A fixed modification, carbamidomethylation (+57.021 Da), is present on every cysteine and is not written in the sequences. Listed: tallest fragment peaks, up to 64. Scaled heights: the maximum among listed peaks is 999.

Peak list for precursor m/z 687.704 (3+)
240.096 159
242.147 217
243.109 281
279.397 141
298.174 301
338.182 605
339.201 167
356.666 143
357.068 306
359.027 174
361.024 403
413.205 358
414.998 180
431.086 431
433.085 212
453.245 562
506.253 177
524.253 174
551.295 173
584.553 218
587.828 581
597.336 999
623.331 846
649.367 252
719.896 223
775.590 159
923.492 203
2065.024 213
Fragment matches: {"y5": 597.336, "y12 2+": 719.896, "b2": 338.182, "b4": 623.331, "y8-CH4SO": 923.492, "b3-H2O": 506.253, "PLQ internal": 339.201}
Rank 1: HK[Lactyl]WVPLQIDM[Oxidation]KPEVPR [0.40]; else something else [0.60]
Neutral mass: 2060.090 Da

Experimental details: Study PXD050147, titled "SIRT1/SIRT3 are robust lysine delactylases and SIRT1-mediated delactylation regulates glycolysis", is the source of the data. The origin of the sample is Homo sapiens. The sample: strain: HepG2; material: cells; health: hepatoblastoma; genotype: SIRT1 knockout; extract: lysine lactylation peptide enrichment (pan anti-Kla). Protease: trypsin. These are HCD spectra acquired on Q Exactive HF.